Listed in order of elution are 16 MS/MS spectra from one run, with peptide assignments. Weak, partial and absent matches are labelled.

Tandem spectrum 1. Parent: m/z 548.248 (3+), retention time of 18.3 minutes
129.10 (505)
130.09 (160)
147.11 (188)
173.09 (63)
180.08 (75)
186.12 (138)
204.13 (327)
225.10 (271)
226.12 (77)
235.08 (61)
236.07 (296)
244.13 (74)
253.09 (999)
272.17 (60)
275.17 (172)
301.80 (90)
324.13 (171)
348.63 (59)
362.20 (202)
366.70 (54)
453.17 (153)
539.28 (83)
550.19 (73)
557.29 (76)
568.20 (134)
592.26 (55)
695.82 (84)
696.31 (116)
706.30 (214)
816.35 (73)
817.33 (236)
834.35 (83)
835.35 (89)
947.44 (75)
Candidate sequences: {"DHAEDKLQNN(+0.98)DSAGK": "probable, 85%", "DHAEDKLQN(+0.98)NDSAGK": "outside chance, 10%"}
PTMs: deamidation on N10; From protein: Serine/arginine-rich splicing factor 4 (Srsf4, Q8VE97); Protein positions: 272-286; Organism: Mus musculus
Ion assignments under the best match:
129.10 → y(1)-H2O
130.09 → y(1)-NH3
147.11 → y(1)
173.09 → y(4)-NH3^2
186.12 → y(2)-H2O
204.13 → y(2)
225.10 → a(2)
235.08 → b(2)-H2O
244.13 → internal-DK
253.09 → b(2)
275.17 → y(3)
324.13 → b(3)
362.20 → y(4)
453.17 → b(4)
550.19 → b(5)-H2O
568.20 → b(5)
592.26 → y(6)
695.82 → y(13)^2
696.31 → y(13)^2 13C
706.30 → y(7)
816.35 → y(8)-H2O
817.33 → y(8)-NH3
834.35 → y(8)
947.44 → y(9)

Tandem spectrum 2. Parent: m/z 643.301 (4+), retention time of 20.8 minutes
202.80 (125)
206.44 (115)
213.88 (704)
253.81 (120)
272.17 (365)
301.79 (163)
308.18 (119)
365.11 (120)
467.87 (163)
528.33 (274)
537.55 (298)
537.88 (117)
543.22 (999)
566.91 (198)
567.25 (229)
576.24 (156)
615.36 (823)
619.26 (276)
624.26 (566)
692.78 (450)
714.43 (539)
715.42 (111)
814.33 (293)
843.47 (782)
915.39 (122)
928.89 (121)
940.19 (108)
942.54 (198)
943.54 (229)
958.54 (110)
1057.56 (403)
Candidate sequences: {"NREETGRC(+57.02)EDHQDVEVSQKPR isolated at M+1": "probable, 90%"}
PTMs: carbamidomethylation on C8; From protein: LBH domain containing 1 (Lbhd1, A0A087WPA0); Protein positions: 36-56; Organism: Mus musculus
Ion assignments:
272.17 → y(2)
308.18 → y(5)^2
528.33 → y(4)
543.22 → b(13)^3
576.24 → b(14)^3
615.36 → y(5)
619.26 → b(15)^3
624.26 → b(10)^2
692.78 → b(11)^2
714.43 → y(6)
814.33 → b(13)^2
843.47 → y(7)
942.54 → y(8)
943.54 → y(8) 13C
1057.56 → y(9)

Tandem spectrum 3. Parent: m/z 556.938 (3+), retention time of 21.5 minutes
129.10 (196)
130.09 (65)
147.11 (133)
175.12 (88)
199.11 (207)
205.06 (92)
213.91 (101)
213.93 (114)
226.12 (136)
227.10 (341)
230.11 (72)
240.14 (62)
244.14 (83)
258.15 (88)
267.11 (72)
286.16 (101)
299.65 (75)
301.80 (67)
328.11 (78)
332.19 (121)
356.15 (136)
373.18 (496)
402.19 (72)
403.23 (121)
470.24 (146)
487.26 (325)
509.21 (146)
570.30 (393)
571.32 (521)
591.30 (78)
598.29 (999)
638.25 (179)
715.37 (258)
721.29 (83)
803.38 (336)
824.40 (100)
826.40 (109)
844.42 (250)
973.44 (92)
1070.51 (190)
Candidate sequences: {"RSEPQPEEGSPAAGQK isolated at M+1": "secure, 99%"}
PTMs: none; From protein: DNA (cytosine-5)-methyltransferase 3A (Dnmt3a, O88508); Protein positions: 93-108; Organism: Mus musculus
Ion assignments:
129.10 → y(1)-H2O
130.09 → y(1)-NH3
147.11 → y(1)
199.11 → internal-EP-CO
226.12 → internal-PQ
227.10 → internal-EP
240.14 → internal-PAA
244.14 → b(2)
258.15 → y(2)-NH3
286.16 → y(6)^2
299.65 → b(5)^2
332.19 → y(3)
356.15 → internal-PEE
373.18 → b(3)
403.23 → y(4)
470.24 → b(4)
570.30 → a(5)
571.32 → y(6)
598.29 → b(5)
715.37 → y(8)
824.40 → b(7)
826.40 → y(9)-H2O
844.42 → y(9)
1070.51 → y(11)

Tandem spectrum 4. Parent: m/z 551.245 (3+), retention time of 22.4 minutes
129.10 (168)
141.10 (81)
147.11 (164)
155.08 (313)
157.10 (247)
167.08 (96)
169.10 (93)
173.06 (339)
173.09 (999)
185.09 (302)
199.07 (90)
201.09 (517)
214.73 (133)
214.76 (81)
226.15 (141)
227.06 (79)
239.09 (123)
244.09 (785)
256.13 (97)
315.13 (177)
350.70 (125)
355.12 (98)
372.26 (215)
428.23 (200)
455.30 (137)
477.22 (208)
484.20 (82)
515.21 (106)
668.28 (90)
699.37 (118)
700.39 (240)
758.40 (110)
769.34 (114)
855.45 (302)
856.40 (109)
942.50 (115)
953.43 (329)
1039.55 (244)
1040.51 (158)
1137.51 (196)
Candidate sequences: {"AEDGAAPSPSSET(+79.97)PKK": "probable, 95%"}
PTMs: phosphorylation on T13; From protein: Myristoylated alanine-rich C-kinase substrate (Marcks, P26645); Protein positions: 131-146; Organism: Mus musculus
Ion assignments:
129.10 → y(1)-H2O
141.10 → internal-AP-CO
147.11 → y(1)
157.10 → internal-PS-CO
167.08 → internal-PS-H2O
169.10 → internal-AP
173.06 → internal-DG
173.09 → a(2)
185.09 → internal-PS
201.09 → b(2)
226.15 → internal-PK
244.09 → internal-DGA
256.13 → internal-APS
315.13 → internal-DGAA
355.12 → b(4)-H2O
372.26 → y(3)
428.23 → y(8)-H3PO4^2
455.30 → y(4)-H3PO4
477.22 → y(8)^2
515.21 → b(6)
758.40 → y(7)-H3PO4
769.34 → y(6)
855.45 → y(8)-H3PO4
942.50 → y(9)-H3PO4
953.43 → y(8)
1039.55 → y(10)-H3PO4
1137.51 → y(10)

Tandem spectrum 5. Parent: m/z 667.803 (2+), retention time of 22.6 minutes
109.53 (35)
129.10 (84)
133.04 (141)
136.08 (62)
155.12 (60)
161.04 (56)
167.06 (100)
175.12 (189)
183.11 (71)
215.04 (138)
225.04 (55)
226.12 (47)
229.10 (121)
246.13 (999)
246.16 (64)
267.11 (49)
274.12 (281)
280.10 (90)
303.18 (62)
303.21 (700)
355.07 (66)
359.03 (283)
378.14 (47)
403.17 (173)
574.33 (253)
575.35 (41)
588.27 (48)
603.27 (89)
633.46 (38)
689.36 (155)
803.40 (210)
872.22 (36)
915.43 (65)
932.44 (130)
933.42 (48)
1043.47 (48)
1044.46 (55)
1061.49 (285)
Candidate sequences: {"C(+57.02)LEENN(+0.98)GVDKR": "probable, 85%", "C(+57.02)IEENN(+0.98)GVDKR": "outside chance, 10%"}
PTMs: carbamidomethylation on C1 and deamidation on N6
Ion assignments under the best match:
133.04 → a(1)
175.12 → y(1)
246.13 → a(2)
274.12 → b(2)
303.21 → y(2)
403.17 → b(3)
574.33 → y(5)
689.36 → y(6)
803.40 → y(7)
915.43 → y(8)-NH3
932.44 → y(8)
1043.47 → y(9)-H2O
1044.46 → y(9)-NH3
1061.49 → y(9)

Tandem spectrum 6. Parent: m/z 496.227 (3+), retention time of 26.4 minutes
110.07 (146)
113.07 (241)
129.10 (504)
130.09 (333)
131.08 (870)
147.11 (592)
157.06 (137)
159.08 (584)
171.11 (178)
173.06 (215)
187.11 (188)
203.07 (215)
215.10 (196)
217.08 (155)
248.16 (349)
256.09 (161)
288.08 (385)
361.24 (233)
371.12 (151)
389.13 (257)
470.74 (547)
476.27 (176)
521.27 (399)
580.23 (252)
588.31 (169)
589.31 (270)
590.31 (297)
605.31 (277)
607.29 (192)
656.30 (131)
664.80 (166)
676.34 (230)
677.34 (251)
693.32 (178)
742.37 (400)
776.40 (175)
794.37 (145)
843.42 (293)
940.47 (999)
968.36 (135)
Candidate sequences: {"ASN(+0.98)GDTPTHEDLTK": "secure, 99%"}
PTMs: deamidation on N3; From protein: Protein 4.1 (Epb41, P48193); Protein positions: 57-70; Organism: Mus musculus
Ion assignments:
110.07 → imm(H)
129.10 → y(1)-H2O
130.09 → y(1)-NH3
131.08 → a(2)
147.11 → y(1)
159.08 → b(2)
173.06 → internal-N(+0.98)G
203.07 → internal-SN(+0.98)
217.08 → internal-DT
248.16 → y(2)
256.09 → b(3)-H2O
288.08 → internal-N(+0.98)GD
361.24 → y(3)
389.13 → internal-N(+0.98)GDT
470.74 → y(8)^2
476.27 → y(4)
521.27 → y(9)^2
580.23 → internal-PTHED
605.31 → y(5)
607.29 → y(11)^2
664.80 → y(12)^2
693.32 → internal-PTHEDL
742.37 → y(6)
843.42 → y(7)
940.47 → y(8)

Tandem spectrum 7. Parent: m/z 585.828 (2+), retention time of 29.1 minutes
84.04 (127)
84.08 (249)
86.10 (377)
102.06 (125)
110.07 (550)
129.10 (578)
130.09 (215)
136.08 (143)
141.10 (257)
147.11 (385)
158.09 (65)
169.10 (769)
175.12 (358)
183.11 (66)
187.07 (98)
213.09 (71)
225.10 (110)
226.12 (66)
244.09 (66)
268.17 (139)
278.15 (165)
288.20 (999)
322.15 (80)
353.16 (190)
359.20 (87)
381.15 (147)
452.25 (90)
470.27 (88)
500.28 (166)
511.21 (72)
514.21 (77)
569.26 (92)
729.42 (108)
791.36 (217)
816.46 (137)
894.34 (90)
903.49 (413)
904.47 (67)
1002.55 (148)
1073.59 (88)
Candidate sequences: {"PAVSSTKPDIR": "secure, 99%"}
PTMs: none; From protein: Nuclear cap-binding protein subunit 3 (Ncbp3, Q8BZR9); Protein positions: 476-486; Organism: Mus musculus
Ion assignments:
84.08 → imm(K-NH3)
86.10 → imm(L/I)
141.10 → a(2)
158.09 → y(1)-NH3
169.10 → b(2)
175.12 → y(1)
213.09 → internal-PD
268.17 → b(3)
288.20 → y(2)
452.25 → y(8)^2
500.28 → y(4)
729.42 → y(6)
816.46 → y(7)
903.49 → y(8)
1002.55 → y(9)
1073.59 → y(10)

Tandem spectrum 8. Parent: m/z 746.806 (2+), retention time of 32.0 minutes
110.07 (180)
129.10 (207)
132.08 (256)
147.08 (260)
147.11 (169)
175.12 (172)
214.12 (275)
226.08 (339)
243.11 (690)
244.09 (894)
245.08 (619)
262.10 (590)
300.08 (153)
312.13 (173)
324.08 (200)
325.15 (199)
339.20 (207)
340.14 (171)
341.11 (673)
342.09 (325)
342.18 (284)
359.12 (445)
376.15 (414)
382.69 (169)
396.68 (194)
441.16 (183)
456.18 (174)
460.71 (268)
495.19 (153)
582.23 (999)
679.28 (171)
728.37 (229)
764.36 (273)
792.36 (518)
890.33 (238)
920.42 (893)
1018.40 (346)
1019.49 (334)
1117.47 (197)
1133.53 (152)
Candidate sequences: {"SSHGSGS(+79.97)PLQVNQD": "probable, 90%"}
PTMs: phosphorylation on S7; From protein: LBH domain containing 1 (Lbhd1, A0A087WPA0); Protein positions: 246-259; Organism: Mus musculus
Ion assignments:
110.07 → imm(H)
147.08 → a(2)
214.12 → internal-VN
243.11 → internal-NQ
244.09 → y(2)-H2O
245.08 → y(2)-NH3
262.10 → y(2)
312.13 → b(3)
339.20 → internal-PLQ
340.14 → b(8)-H3PO4^2
342.18 → internal-QVN
359.12 → y(3)-NH3
376.15 → y(3)
396.68 → b(9)-H3PO4^2
456.18 → b(5)
460.71 → b(10)-H3PO4^2
495.19 → b(6)-H2O
582.23 → b(7)-H3PO4
679.28 → b(8)-H3PO4
792.36 → b(9)-H3PO4
890.33 → b(9)
920.42 → b(10)-H3PO4
1018.40 → b(10)
1019.49 → b(11)-H3PO4
1117.47 → b(11)
1133.53 → b(12)-H3PO4

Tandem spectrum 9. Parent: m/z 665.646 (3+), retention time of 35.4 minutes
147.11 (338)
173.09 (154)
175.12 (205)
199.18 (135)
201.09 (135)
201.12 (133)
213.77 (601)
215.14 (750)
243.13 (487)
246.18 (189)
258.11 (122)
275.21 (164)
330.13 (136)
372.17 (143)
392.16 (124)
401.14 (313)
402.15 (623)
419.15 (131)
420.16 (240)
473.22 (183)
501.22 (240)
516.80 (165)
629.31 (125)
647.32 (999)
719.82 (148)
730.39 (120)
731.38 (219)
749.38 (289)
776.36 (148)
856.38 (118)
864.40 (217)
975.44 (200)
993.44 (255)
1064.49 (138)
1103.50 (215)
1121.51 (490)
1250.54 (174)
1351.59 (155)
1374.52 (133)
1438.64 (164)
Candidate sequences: {"LEEALSTEGAEDTGNSDKK isolated at M+1": "secure, 99%"}
PTMs: none; From protein: Protein phosphatase 1G (Ppm1g, Q61074); Protein positions: 519-537; Organism: Mus musculus
Ion assignments:
147.11 → y(1)
173.09 → internal-EA-CO
201.09 → internal-EA
201.12 → internal-LS
215.14 → a(2)
243.13 → b(2)
258.11 → internal-EGA
275.21 → y(2)
372.17 → b(3)
719.82 → y(14)^2
731.38 → y(7)-H2O
749.38 → y(7)
776.36 → y(15)^2
864.40 → y(8)
975.44 → y(9)-H2O
993.44 → y(9)
1064.49 → y(10)
1103.50 → y(11)-H2O
1121.51 → y(11)
1250.54 → y(12)
1351.59 → y(13)
1438.64 → y(14)

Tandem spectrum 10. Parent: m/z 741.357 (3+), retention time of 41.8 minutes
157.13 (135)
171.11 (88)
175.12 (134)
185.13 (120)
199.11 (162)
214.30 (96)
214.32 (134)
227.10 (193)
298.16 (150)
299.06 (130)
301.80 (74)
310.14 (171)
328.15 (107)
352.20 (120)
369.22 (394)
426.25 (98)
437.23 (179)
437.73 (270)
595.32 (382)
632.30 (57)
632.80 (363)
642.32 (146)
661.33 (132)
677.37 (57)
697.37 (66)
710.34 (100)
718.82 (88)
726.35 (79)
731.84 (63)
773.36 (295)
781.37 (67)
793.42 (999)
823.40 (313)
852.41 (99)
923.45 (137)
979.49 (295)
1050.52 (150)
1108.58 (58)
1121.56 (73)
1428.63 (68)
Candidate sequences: {"KEQAGQMPETAAGEPTPEPPR isolated at M+1": "probable, 90%"}
PTMs: none; From protein: Eukaryotic translation initiation factor 4 gamma 3 (Eif4g3, Q80XI3); Protein positions: 244-264; Organism: Mus musculus
Ion assignments:
171.11 → internal-PT-CO
175.12 → y(1)
199.11 → internal-PT
227.10 → internal-PE
298.16 → y(5)^2
310.14 → internal-PET-H2O
328.15 → internal-PET
352.20 → y(3)-NH3
369.22 → y(3)
595.32 → y(5)
642.32 → b(6)
773.36 → b(7)
781.37 → y(15)-H2O^2
793.42 → y(7)
852.41 → b(8)-H2O
979.49 → y(9)
1050.52 → y(10)
1121.56 → y(11)
1428.63 → b(14)

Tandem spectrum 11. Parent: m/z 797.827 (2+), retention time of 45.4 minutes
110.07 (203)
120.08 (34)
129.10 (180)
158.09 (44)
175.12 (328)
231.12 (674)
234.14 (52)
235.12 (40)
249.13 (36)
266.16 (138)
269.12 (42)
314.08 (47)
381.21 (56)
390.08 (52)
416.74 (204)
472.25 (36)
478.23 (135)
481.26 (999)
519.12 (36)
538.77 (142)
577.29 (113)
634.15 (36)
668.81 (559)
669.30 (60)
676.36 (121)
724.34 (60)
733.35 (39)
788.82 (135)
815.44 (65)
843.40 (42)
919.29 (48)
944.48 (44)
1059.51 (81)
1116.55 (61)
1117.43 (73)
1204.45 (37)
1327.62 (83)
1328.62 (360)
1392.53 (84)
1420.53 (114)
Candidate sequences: {"C(+39.99)DMEDERVVSSER": "favoured, 75%"}
Ion assignments:
158.09 → y(1)-NH3
175.12 → y(1)
390.08 → b(3)
416.74 → y(7)^2
472.25 → y(8)-H2O^2
478.23 → y(4)
481.26 → y(8)^2
519.12 → b(4)
538.77 → y(9)^2
577.29 → y(5)
634.15 → b(5)
668.81 → y(11)^2
676.36 → y(6)
788.82 → prec-H2O^2
815.44 → y(7)-NH3
919.29 → b(7)
944.48 → y(8)-NH3
1059.51 → y(9)-NH3
1117.43 → b(9)
1204.45 → b(10)
1392.53 → a(12)
1420.53 → b(12)

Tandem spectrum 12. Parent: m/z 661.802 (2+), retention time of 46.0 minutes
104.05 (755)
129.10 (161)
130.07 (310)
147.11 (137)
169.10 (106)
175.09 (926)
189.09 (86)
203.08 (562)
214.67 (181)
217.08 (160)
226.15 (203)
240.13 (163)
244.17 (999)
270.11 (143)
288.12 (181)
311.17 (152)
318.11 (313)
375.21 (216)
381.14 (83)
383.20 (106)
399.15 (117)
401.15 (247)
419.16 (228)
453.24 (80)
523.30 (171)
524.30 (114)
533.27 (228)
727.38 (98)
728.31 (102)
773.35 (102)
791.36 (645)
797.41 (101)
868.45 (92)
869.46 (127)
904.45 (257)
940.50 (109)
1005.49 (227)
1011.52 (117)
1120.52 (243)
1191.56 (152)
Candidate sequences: {"MADTIEEGTMPK": "secure, 99%"}
PTMs: none
Ion assignments:
104.05 → imm(M)
129.10 → y(1)-H2O
147.11 → y(1)
175.09 → a(2)
189.09 → internal-DT-CO
203.08 → b(2)
217.08 → internal-DT
226.15 → y(2)-H2O
244.17 → y(2)
270.11 → internal-ADT-H2O
288.12 → internal-ADT
318.11 → b(3)
375.21 → y(3)
401.15 → b(4)-H2O
419.16 → b(4)
533.27 → y(5)
773.35 → y(7)-H2O
791.36 → y(7)
904.45 → y(8)
1005.49 → y(9)
1120.52 → y(10)
1191.56 → y(11)

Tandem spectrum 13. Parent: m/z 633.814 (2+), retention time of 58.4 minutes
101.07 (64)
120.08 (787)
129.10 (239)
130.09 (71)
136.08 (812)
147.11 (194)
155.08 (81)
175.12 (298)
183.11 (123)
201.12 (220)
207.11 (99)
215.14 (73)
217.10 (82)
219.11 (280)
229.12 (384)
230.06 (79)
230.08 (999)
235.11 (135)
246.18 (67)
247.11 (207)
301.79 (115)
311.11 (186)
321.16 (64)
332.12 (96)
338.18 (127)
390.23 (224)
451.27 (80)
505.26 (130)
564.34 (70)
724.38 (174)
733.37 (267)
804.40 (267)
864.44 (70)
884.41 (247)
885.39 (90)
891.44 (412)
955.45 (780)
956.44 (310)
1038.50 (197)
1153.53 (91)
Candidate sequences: {"LDFSAVEN(+0.98)GSVK": "secure, 99%"}
PTMs: deamidation on N8; From protein: Serine/threonine-protein kinase VRK1 (Vrk1, Q80X41); Protein positions: 339-350; Organism: Mus musculus
Ion assignments:
120.08 → imm(F)
129.10 → y(1)-H2O
130.09 → y(1)-NH3
147.11 → y(1)
201.12 → a(2)
229.12 → b(2)
246.18 → y(2)
390.23 → y(4)
505.26 → y(5)
733.37 → y(7)
804.40 → y(8)
891.44 → y(9)
1038.50 → y(10)
1153.53 → y(11)

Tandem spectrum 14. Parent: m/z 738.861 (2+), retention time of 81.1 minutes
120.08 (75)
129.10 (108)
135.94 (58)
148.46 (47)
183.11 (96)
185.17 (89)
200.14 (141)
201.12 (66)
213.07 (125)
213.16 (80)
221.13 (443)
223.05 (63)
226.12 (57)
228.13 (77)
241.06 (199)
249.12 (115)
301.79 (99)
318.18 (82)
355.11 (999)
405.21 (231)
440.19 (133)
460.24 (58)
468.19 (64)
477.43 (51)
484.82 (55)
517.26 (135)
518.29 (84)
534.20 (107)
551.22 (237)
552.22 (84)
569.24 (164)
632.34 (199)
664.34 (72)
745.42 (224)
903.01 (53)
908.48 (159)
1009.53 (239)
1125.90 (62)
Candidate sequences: {"C(+39.99)PNLTYLNLSGNK": "favoured, 75%"}
Ion assignments:
129.10 → y(1)-H2O
183.11 → internal-LS-H2O
200.14 → internal-NL-CO
201.12 → internal-LS
213.07 → a(2)
223.05 → b(2)-H2O
228.13 → internal-NL
241.06 → b(2)
318.18 → y(3)
355.11 → b(3)
405.21 → y(4)
440.19 → a(4)
468.19 → b(4)
518.29 → y(5)
551.22 → b(5)-H2O
552.22 → b(5)-NH3
569.24 → b(5)
632.34 → y(6)
745.42 → y(7)
908.48 → y(8)
1009.53 → y(9)

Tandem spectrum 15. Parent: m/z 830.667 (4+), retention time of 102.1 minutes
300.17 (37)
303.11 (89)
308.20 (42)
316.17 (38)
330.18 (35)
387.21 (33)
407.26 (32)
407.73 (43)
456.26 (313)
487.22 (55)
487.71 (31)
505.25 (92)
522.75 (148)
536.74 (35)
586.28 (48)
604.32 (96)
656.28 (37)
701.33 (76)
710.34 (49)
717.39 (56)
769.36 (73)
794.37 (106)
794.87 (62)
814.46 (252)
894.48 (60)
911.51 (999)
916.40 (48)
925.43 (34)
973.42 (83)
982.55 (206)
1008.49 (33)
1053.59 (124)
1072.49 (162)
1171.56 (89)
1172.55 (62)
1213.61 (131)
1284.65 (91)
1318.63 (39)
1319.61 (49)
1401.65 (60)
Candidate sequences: {"FGENHAIM(+15.99)GVVFTWIMALAC(+57.02)AAPPLVGWSR isolated at M+2": "secure, 99%"}
PTMs: oxidation on M8 and carbamidomethylation on C20; From protein: Rhodopsin (Rho, P15409); Protein positions: 148-177; Organism: Mus musculus
Ion assignments:
300.17 → internal-WI
303.11 → internal-AC(+57.02)A
308.20 → internal-PPL
316.17 → internal-IMA
387.21 → internal-MALA
407.26 → internal-PPLV
407.73 → y(7)^2
456.26 → y(8)^2
487.22 → b(9)^2
505.25 → y(4)
536.74 → b(10)^2
586.28 → b(11)^2
604.32 → y(5)
656.28 → b(6)
701.33 → b(13)-H2O^2
710.34 → b(13)^2
717.39 → y(6)
769.36 → b(7)
794.37 → b(14)-H2O^2
794.87 → b(14)-NH3^2
814.46 → y(7)
894.48 → y(8)-NH3
911.51 → y(8)
916.40 → b(8)
925.43 → b(16)^2
973.42 → b(9)
982.55 → y(9)
1008.49 → b(18)-H2O^2
1053.59 → y(10)
1072.49 → b(10)
1171.56 → b(11)
1213.61 → y(11)
1284.65 → y(12)
1318.63 → b(12)
1401.65 → b(13)-H2O

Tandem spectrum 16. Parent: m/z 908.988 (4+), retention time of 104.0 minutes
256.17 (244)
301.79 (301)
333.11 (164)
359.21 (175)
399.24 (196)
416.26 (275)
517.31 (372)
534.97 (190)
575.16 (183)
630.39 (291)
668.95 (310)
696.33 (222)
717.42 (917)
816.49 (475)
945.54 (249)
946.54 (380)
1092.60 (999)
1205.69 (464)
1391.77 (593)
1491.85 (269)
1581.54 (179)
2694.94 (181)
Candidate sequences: {"AALLNYYSSLMNSMGVVTLLVWLFEVSITAGLR isolated at M+1": "probable, 90%"}
PTMs: none; From protein: Peripherin-2 (Prph2, P15499); Protein positions: 252-284; Organism: Mus musculus
Ion assignments:
256.17 → b(3)
399.24 → y(4)-NH3
416.26 → y(4)
517.31 → y(5)
630.39 → y(6)
717.42 → y(7)
816.49 → y(8)
945.54 → y(9)
946.54 → y(9) 13C
1092.60 → y(10)
1205.69 → y(11)
1391.77 → y(12)

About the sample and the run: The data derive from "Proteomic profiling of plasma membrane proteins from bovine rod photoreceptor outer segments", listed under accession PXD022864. Species listed for the study: Bos taurus and Mus musculus. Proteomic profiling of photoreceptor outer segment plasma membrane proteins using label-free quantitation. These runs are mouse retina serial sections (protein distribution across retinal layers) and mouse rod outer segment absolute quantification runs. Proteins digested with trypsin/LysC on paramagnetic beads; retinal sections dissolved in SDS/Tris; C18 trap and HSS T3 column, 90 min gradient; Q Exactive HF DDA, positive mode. Sample details: material: retina serial section; section number: 6. The proteins had been digested by trypsin. Spectra were acquired by HCD fragmentation; the instrument was Q Exactive HF.